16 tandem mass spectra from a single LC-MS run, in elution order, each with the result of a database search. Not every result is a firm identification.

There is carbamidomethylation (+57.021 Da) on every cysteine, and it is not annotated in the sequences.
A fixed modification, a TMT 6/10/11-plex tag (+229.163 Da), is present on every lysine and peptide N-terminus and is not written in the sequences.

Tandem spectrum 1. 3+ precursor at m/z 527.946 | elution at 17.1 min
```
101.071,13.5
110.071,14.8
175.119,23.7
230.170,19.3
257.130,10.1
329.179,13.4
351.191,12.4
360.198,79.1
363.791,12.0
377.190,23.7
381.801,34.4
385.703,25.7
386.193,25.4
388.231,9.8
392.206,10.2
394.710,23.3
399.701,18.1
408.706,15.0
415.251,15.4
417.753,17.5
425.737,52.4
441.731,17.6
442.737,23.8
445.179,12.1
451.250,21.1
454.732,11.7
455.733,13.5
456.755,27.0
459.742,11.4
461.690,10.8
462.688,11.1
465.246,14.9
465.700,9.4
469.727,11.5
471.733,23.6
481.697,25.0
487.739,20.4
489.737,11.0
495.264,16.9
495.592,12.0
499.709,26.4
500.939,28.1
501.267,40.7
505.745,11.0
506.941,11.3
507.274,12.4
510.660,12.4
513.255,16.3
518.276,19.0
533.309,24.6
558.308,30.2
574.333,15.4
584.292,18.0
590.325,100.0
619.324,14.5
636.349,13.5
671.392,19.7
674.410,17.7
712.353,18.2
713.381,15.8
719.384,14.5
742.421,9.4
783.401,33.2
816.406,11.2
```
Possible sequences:
1. AEQLAQQAHSNR	90%
Fragment matches: immonium Q = 101.071 | immonium H = 110.071 | y1 = 175.119 | tag ion = 230.170 | y4^2+ = 257.130 | y4 = 513.255 | b3 = 558.308 | y5 = 584.292 | b4 = 671.392 | y6 = 712.353

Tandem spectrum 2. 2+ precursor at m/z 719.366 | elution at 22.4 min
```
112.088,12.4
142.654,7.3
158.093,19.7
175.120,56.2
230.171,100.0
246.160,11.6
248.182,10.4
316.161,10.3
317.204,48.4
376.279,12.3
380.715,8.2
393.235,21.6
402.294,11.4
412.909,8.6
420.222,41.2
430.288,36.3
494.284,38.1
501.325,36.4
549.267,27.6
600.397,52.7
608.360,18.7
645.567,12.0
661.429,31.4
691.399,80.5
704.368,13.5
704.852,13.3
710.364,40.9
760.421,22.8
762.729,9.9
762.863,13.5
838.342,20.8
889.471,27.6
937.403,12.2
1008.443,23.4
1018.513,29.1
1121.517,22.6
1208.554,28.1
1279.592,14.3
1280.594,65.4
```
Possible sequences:
1. SLAVCEESSAR	99%
Fragment matches: immonium R-17 = 112.088 | y1-17 = 158.093 | y1 = 175.120 | tag ion = 230.171 | y2 = 246.160 | y3-17 = 316.161 | b1 = 317.204 | a2 = 402.294 | y4 = 420.222 | b2 = 430.288 | b3 = 501.325 | y5 = 549.267 | b4 = 600.397 | precursor-18^2+ = 710.364 | b5 = 760.421 | y7 = 838.342 | b6 = 889.471 | y8 = 937.403 | y9 = 1008.443 | b7 = 1018.513 | y10 = 1121.517

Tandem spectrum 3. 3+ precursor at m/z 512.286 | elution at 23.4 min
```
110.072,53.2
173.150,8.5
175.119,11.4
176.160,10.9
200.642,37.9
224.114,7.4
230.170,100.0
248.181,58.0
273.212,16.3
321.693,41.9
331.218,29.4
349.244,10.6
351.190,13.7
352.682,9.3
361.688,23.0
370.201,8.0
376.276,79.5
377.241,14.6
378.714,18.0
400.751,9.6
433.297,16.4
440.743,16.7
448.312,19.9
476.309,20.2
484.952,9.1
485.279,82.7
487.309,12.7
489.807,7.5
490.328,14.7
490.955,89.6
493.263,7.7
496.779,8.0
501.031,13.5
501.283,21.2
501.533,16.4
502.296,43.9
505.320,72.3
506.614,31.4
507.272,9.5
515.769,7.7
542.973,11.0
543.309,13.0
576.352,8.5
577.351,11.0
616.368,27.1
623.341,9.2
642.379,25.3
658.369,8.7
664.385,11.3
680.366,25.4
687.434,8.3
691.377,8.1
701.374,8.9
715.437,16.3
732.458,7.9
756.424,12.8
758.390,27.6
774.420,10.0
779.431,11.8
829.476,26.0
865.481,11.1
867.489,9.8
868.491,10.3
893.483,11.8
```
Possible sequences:
1. VQDEGISSGGK	90%
Fragment matches: tag ion = 230.170 | y1 = 376.276 | y2 = 433.297 | precursor-17^3+ = 506.614 | y4 = 577.351 | y5 = 664.385 | b4 = 701.374 | b5 = 758.390

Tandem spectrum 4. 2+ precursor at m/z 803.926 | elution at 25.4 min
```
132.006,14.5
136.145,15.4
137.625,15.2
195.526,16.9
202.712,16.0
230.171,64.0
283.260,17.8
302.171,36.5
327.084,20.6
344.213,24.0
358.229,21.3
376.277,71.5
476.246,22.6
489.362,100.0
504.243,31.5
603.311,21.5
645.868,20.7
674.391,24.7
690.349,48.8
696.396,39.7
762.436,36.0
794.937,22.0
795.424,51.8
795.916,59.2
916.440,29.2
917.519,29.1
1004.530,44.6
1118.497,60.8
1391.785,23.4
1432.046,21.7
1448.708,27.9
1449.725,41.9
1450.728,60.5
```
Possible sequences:
1. NCVSPESDIK	99%
Fragment matches: tag ion = 230.171 | b1 = 344.213 | y1 = 376.277 | a2 = 476.246 | y2 = 489.362 | b2 = 504.243 | b3 = 603.311 | y4-17 = 674.391 | b4 = 690.349 | precursor-18^2+ = 794.937 | precursor-17^2+ = 795.424 | b6 = 916.440 | y6 = 917.519 | y7 = 1004.530 | b8 = 1118.497

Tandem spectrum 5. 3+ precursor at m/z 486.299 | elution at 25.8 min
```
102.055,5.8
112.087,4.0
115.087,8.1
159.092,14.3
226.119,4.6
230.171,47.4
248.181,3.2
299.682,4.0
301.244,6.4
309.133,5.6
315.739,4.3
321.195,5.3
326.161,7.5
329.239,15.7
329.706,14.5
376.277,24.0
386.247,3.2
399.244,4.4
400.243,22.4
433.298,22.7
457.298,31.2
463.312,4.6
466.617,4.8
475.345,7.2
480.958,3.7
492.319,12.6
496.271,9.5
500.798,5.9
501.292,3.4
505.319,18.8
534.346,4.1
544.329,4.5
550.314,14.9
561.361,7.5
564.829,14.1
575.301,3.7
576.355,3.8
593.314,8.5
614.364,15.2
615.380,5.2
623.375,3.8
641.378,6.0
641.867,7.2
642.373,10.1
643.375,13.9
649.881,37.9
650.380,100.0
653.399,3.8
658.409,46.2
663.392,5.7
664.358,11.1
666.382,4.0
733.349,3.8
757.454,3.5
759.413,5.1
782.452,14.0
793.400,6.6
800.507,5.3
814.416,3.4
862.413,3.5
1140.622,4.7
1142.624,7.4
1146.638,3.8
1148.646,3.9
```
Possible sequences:
1. VQWRPQGK	99%
Fragment matches: immonium R-17 = 112.087 | immonium W = 159.092 | tag ion = 230.171 | a1 = 301.244 | y4-17^2+ = 321.195 | b1 = 329.239 | y4^2+ = 329.706 | y1 = 376.277 | y5-17^2+ = 399.244 | b4^2+ = 400.243 | y2 = 433.298 | b2 = 457.298 | y6^2+ = 500.798 | y3-17 = 544.329 | y3 = 561.361 | y7^2+ = 564.829 | a3 = 615.380 | y4-17 = 641.378 | b3 = 643.375 | y4 = 658.409 | b4-17 = 782.452

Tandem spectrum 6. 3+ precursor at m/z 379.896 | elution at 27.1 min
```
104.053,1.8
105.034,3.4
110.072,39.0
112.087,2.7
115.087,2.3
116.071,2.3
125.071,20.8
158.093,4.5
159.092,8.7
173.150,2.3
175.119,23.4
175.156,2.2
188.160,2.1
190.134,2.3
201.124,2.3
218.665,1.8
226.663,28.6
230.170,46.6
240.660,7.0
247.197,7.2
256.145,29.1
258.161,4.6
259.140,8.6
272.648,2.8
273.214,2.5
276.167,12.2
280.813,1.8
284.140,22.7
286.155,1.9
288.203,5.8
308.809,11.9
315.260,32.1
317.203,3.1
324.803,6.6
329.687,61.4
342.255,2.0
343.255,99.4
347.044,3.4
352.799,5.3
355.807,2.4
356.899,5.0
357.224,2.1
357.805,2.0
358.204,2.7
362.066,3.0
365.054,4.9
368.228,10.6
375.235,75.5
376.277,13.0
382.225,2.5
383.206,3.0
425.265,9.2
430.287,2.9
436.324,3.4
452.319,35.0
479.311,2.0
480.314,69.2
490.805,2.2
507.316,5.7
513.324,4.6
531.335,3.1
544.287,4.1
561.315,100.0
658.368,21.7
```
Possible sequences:
1. LHPWVTR	99%
Fragment matches: immonium H = 110.072 | immonium R-17 = 112.087 | y1-17 = 158.093 | immonium W = 159.092 | y1 = 175.119 | internal VT = 201.124 | tag ion = 230.170 | b2^2+ = 240.660 | internal PW-28 = 256.145 | internal WV-28 = 258.161 | y2-17 = 259.140 | y4-17^2+ = 272.648 | y2 = 276.167 | internal PW = 284.140 | internal WV = 286.155 | a1 = 315.260 | y5^2+ = 329.687 | b1 = 343.255 | y3-18 = 357.224 | y3 = 375.235 | b4^2+ = 382.225 | internal PWV = 383.206 | a2 = 452.319 | b2 = 480.314 | y4-17 = 544.287 | y4 = 561.315 | y5 = 658.368

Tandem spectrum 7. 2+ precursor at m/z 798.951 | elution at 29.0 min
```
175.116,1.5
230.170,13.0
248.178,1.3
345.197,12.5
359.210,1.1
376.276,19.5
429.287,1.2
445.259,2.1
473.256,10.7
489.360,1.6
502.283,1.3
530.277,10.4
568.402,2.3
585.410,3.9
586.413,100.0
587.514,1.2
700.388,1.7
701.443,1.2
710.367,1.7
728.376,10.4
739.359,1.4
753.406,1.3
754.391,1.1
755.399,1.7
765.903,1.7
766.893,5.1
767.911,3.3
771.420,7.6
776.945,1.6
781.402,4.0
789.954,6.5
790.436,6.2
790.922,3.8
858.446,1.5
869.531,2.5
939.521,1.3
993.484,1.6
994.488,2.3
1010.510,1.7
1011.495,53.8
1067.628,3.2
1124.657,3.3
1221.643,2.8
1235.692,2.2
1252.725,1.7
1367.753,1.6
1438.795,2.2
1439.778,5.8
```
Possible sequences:
1. DQGPTAPDPLK	99%
Fragment matches: tag ion = 230.170 | b1 = 345.197 | y1 = 376.276 | a2 = 445.259 | b2 = 473.256 | y2 = 489.360 | a3 = 502.283 | b3 = 530.277 | y3-18 = 568.402 | y3 = 586.413 | a5 = 700.388 | y4 = 701.443 | b5-18 = 710.367 | b5 = 728.376 | b6-18 = 781.402 | precursor-18^2+ = 789.954 | precursor-17^2+ = 790.436 | y6 = 869.531 | b8-18 = 993.484 | b8 = 1011.495 | y8 = 1067.628 | y9 = 1124.657 | b10 = 1221.643 | y10-17 = 1235.692

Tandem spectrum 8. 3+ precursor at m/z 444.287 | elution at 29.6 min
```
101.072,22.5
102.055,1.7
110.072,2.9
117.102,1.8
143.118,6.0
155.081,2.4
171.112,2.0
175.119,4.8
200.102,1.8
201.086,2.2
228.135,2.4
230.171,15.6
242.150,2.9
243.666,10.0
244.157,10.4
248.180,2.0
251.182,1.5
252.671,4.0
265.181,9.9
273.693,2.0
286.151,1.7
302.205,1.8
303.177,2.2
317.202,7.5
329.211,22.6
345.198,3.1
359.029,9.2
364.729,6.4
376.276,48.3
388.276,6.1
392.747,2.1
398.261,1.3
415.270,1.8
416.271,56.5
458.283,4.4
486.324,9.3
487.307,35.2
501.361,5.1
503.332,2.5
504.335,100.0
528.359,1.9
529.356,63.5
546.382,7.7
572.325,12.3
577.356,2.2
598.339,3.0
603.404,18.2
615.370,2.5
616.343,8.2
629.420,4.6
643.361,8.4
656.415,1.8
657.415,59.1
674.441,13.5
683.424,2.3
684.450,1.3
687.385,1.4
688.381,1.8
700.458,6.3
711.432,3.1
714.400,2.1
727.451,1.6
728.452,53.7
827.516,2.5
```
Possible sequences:
1. SVLQAVQK	50%
2. SVIQAVQK	50%
Fragment matches for the leading candidate: immonium Q = 101.072 | internal AV-28 = 143.118 | internal AV = 171.112 | internal QA = 200.102 | internal VQ = 228.135 | tag ion = 230.171 | internal LQ = 242.150 | y2-17^2+ = 244.157 | y2^2+ = 252.671 | y3^2+ = 302.205 | b1 = 317.202 | y4-17^2+ = 329.211 | y1 = 376.276 | a2 = 388.276 | b2-18 = 398.261 | b2 = 416.271 | y2-18 = 486.324 | y2-17 = 487.307 | a3 = 501.361 | y2 = 504.335 | b3 = 529.356 | y3 = 603.404 | a4 = 629.420 | b4 = 657.415 | y4 = 674.441 | a5 = 700.458 | b5 = 728.452 | b6 = 827.516

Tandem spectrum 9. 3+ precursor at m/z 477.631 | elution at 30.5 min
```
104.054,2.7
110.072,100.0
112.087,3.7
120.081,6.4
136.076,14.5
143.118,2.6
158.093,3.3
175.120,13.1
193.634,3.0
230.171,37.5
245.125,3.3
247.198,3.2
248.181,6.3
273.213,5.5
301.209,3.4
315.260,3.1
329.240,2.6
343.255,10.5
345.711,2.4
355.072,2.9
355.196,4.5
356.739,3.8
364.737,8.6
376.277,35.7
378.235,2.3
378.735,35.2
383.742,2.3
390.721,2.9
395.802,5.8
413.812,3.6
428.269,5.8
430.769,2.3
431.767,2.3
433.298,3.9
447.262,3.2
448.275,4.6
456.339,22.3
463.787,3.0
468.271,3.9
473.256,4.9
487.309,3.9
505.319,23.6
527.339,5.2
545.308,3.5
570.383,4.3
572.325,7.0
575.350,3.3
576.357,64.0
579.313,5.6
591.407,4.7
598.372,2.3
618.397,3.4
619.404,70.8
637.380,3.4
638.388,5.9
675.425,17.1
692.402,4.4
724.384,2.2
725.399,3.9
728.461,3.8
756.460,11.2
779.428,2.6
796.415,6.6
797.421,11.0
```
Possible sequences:
1. LIYHVAEK	99%
Fragment matches: immonium H = 110.072 | immonium Y = 136.076 | tag ion = 230.171 | a1 = 315.260 | b1 = 343.255 | y1 = 376.277 | b4^2+ = 378.735 | b5^2+ = 428.269 | b2 = 456.339 | b6^2+ = 463.787 | y2-18 = 487.309 | y2 = 505.319 | y3 = 576.357 | a3 = 591.407 | b3 = 619.404 | y4 = 675.425 | b4 = 756.460

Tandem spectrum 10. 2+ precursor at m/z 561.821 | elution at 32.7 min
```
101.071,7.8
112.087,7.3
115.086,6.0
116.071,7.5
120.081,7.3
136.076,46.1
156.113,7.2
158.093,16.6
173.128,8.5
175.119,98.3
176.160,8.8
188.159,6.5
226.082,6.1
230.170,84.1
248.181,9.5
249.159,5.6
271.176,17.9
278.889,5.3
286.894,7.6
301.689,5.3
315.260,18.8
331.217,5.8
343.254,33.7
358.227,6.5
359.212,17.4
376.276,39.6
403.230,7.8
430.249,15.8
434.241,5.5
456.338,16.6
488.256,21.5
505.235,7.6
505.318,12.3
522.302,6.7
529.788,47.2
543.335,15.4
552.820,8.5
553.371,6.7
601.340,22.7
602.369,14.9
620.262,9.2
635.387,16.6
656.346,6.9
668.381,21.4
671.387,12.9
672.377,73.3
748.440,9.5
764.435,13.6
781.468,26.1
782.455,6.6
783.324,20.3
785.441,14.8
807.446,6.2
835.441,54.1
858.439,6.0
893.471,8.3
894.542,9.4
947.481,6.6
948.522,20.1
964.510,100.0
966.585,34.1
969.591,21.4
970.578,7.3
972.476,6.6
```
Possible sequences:
1. EELAYLR	99%
Fragment matches: immonium R-17 = 112.087 | immonium Y = 136.076 | y1-17 = 158.093 | y1 = 175.119 | tag ion = 230.170 | y2-17 = 271.176 | a1 = 331.217 | b1 = 359.212 | y3-17 = 434.241 | b2 = 488.256 | y4 = 522.302 | precursor-18^2+ = 552.820 | b3 = 601.340 | y5 = 635.387 | b4 = 672.377 | y6 = 764.435 | a5 = 807.446 | b5 = 835.441 | b6 = 948.522
Probable second peptide in the scan: EALQNIYDQSDR (3+, m/z 560.95): b2 = 430.249 | y4 = 505.235 | b3 = 543.335 | y5 = 620.262 | y6 = 783.324 | b5 = 785.441

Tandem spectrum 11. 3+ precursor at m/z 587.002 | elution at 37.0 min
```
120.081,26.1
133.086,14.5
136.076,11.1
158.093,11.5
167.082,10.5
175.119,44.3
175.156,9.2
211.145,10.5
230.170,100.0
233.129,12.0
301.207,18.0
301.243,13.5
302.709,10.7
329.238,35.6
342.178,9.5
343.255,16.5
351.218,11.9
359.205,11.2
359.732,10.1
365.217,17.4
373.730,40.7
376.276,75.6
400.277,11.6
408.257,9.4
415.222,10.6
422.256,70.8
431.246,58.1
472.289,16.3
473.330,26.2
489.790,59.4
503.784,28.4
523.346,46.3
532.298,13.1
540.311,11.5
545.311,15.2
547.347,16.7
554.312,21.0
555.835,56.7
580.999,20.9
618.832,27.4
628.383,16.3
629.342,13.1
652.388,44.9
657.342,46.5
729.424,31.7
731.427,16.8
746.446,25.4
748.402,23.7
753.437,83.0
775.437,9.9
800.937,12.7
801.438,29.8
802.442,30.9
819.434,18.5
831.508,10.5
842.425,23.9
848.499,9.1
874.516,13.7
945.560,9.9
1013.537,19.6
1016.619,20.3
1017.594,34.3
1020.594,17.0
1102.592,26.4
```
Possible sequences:
1. RVFNPYTEFK	99%
Fragment matches: immonium F = 120.081 | immonium Y = 136.076 | tag ion = 230.170 | b4-17^2+ = 365.217 | b4^2+ = 373.730 | y1 = 376.276 | b5^2+ = 422.256 | b6^2+ = 503.784 | y2 = 523.346 | b7-18^2+ = 545.311 | b7^2+ = 554.312 | precursor-18^3+ = 580.999 | b8^2+ = 618.832 | y3 = 652.388 | b4-17 = 729.424 | b4 = 746.446 | y4 = 753.437

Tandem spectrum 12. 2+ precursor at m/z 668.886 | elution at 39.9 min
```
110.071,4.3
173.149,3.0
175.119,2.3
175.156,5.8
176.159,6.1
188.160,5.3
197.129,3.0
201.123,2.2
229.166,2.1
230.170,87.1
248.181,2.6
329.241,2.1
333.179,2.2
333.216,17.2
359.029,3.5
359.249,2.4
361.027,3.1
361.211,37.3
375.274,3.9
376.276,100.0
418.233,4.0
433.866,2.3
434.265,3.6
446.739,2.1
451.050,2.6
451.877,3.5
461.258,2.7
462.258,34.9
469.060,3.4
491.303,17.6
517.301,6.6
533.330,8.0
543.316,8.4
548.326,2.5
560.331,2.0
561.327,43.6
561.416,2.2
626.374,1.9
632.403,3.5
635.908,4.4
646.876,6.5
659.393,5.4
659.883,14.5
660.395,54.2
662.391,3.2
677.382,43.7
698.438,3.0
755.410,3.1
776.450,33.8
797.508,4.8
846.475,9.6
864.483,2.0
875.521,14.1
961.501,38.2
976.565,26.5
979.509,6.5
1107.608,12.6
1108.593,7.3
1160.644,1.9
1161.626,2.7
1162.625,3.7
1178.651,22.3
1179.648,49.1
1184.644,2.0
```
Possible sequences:
1. MTVVWDK	99%
Fragment matches: internal TV = 201.123 | tag ion = 230.170 | a1 = 333.216 | y1-17 = 359.249 | b1 = 361.211 | y1 = 376.276 | a2 = 434.265 | b2 = 462.258 | y2 = 491.303 | a3 = 533.330 | b3-18 = 543.316 | b3 = 561.327 | a4 = 632.403 | precursor-18^2+ = 659.883 | b4 = 660.395 | y3 = 677.382 | y4 = 776.450 | b5 = 846.475 | y5 = 875.521 | b6 = 961.501 | y6 = 976.565

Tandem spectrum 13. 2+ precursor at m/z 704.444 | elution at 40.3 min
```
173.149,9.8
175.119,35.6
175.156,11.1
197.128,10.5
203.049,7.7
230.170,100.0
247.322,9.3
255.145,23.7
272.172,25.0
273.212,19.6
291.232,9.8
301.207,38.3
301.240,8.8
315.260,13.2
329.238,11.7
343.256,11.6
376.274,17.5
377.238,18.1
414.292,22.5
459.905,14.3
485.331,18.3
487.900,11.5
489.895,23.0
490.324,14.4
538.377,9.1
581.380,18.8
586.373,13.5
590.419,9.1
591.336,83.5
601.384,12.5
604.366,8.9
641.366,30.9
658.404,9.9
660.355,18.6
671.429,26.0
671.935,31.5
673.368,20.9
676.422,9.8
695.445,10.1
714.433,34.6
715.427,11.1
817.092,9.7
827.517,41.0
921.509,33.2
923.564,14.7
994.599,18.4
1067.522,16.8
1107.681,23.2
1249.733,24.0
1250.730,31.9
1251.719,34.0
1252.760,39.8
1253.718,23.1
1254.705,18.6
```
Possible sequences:
1. ALATQLPVIPR	99%
Fragment matches: y1 = 175.119 | tag ion = 230.170 | y2-17 = 255.145 | y2 = 272.172 | a1 = 273.212 | b1 = 301.207 | b2 = 414.292 | b3 = 485.331 | y5 = 581.380 | b4 = 586.373 | precursor-18^2+ = 695.445 | b5 = 714.433 | b6 = 827.517 | y8 = 923.564 | y9 = 994.599 | y10 = 1107.681

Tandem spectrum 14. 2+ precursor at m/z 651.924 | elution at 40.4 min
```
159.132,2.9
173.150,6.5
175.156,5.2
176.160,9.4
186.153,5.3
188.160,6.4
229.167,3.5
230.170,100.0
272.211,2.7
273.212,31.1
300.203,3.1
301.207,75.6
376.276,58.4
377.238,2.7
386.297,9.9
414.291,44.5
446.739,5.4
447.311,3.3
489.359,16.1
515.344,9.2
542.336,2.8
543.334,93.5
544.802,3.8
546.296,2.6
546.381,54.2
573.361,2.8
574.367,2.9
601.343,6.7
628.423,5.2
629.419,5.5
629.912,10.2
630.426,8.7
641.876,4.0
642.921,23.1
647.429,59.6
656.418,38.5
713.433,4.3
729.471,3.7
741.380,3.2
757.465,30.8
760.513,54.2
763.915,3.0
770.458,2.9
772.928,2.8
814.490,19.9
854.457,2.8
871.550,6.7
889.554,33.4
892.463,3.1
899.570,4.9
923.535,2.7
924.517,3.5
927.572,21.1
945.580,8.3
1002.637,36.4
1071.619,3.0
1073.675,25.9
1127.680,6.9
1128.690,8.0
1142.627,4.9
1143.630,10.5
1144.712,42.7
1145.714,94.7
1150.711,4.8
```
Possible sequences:
1. ALELTGLK	99%
Fragment matches: tag ion = 230.170 | a1 = 273.212 | b1 = 301.207 | y1 = 376.276 | a2 = 386.297 | b2 = 414.291 | y2 = 489.359 | a3 = 515.344 | b3 = 543.334 | y3 = 546.381 | a4 = 628.423 | y4-18 = 629.419 | precursor-18^2+ = 642.921 | y4 = 647.429 | b4 = 656.418 | a5 = 729.471 | b5 = 757.465 | y5 = 760.513 | b6 = 814.490 | y6-18 = 871.550 | y6 = 889.554 | a7 = 899.570 | b7 = 927.572 | y7 = 1002.637

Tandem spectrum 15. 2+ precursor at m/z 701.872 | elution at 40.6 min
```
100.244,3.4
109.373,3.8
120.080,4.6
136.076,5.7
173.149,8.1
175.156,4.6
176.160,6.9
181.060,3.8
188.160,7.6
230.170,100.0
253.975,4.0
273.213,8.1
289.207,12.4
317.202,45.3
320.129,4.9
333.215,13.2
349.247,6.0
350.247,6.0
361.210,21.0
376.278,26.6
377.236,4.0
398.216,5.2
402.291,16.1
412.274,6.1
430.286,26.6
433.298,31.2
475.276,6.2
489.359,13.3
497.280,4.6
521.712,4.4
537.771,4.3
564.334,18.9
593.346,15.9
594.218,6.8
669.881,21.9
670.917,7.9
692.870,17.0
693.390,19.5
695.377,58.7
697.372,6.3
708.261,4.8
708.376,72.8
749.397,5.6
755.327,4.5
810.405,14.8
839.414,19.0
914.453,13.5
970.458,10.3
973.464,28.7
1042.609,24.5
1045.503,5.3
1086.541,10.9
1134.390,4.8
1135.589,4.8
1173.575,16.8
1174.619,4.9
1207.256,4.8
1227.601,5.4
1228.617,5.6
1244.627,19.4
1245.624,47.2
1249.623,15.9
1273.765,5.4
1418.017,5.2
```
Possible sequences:
1. SIYDMMGK	99%
Fragment matches: immonium Y = 136.076 | tag ion = 230.170 | a1 = 289.207 | b1 = 317.202 | y1 = 376.278 | a2 = 402.291 | b2-18 = 412.274 | b2 = 430.286 | y2 = 433.298 | y3 = 564.334 | b3 = 593.346 | precursor-18^2+ = 692.870 | y4 = 695.377 | b4 = 708.376 | y5 = 810.405 | b5 = 839.414 | b6 = 970.458 | y6 = 973.464 | y7 = 1086.541

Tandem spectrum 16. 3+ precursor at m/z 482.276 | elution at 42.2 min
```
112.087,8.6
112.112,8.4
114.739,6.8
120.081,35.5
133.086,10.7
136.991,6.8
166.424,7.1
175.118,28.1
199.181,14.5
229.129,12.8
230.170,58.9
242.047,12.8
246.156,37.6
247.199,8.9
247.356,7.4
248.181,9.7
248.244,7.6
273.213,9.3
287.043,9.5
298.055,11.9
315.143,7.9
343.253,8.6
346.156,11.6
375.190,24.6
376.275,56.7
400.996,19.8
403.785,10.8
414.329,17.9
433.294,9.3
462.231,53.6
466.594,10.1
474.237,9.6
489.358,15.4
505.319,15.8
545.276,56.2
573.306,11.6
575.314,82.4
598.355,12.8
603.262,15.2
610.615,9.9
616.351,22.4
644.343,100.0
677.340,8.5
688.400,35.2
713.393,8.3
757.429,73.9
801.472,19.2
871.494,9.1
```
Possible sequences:
1. DEAVLILSEAR	99%
Fragment matches: immonium R-17 = 112.087 | y1 = 175.118 | y2-17 = 229.129 | tag ion = 230.170 | y2 = 246.156 | y4 = 462.231 | b2 = 474.237 | b3 = 545.276 | y5 = 575.314 | a4 = 616.351 | b4 = 644.343 | y6 = 688.400 | b5 = 757.429 | y7 = 801.472

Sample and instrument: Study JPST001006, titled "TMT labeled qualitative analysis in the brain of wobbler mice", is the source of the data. Source species: Mus musculus. The study compares brain proteomes of wobbler mice, a model of amyotrophic lateral sclerosis (ALS), with wild-type littermates. Samples were TMT-labelled, pooled and fractionated at high pH; each run is one fraction of the pooled mixture. Conditions of this sample: material: brain; tmt mix: wobbler and wild type; fraction: 5. Protease used: trypsin. Spectra from Q Exactive.